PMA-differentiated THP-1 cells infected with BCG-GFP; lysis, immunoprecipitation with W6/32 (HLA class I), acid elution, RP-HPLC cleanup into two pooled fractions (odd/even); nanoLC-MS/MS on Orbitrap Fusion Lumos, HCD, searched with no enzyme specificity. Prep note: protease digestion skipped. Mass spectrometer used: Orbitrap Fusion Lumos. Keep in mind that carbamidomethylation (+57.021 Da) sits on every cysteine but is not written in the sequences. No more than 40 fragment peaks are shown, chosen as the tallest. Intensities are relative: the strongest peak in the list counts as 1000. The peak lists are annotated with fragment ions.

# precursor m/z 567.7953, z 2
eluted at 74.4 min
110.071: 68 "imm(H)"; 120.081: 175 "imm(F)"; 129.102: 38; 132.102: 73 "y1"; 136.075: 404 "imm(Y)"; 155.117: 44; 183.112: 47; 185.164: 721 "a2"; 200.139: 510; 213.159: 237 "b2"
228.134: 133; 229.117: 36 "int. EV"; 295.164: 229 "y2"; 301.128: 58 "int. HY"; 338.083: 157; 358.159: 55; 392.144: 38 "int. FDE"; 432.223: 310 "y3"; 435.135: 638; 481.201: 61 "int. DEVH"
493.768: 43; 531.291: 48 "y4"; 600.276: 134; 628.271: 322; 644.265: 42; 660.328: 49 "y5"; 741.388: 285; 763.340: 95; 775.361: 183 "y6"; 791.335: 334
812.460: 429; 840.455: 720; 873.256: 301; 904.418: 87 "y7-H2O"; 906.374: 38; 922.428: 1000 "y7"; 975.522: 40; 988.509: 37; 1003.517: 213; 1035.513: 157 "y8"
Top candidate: VIFDEVHYL, probability 50%; alternatively VIFDEVHYI, probability 50%
The I/L forms fit the peaks equally well.